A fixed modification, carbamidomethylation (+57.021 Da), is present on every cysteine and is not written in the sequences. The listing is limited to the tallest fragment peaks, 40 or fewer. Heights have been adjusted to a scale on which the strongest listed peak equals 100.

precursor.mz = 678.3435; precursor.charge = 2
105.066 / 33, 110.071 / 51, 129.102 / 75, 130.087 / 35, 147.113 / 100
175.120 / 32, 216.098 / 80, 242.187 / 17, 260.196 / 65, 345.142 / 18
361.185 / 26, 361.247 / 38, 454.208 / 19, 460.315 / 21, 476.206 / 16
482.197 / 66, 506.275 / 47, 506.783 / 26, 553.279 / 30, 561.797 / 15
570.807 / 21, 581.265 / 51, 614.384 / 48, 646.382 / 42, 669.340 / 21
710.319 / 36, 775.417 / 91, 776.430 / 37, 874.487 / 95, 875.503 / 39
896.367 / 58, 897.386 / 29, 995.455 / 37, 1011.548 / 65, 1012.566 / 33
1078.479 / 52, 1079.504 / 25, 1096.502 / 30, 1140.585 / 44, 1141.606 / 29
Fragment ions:
147.113: y(1) +K
260.196: y(2) +L
361.247: y(3) +T
460.315: y(4) +V
646.382: y(6) +GE
775.417: y(7) +E
874.487: y(8) +V
1011.548: y(9) +H
506.275: y(9)++
1140.585: y(10) +E
570.807: y(10)++
216.098: b(2) +SQ
345.142: b(3) +E
482.197: b(4) +H
581.265: b(5) +V
710.319: b(6) +E
896.367: b(8) +GE
995.455: b(9) +V
1096.502: b(10) +T
129.102: y(1)-H2O
130.087: y(1)-NH3
242.187: y(2)-H2O
561.797: y(10)-H2O++
1078.479: b(10)-H2O
669.340: precursor-H2O++
110.071: imm. H
Candidates:
- SQEHVEGEVTLK, near certain
Molecular formula: C57H94N16O22
Calculated mass: 1354.6729 Da
Precursor mass error: -0.3 ppm
Matched intensity: 75%
Backbone bonds with an ion: 9 of 11
Neutral mass: 1354.672 Da

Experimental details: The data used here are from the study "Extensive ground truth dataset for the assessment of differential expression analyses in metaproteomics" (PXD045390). Protease: trypsin. The measurements used Orbitrap Exploris 480 as the mass spectrometer and HCD for fragmentation.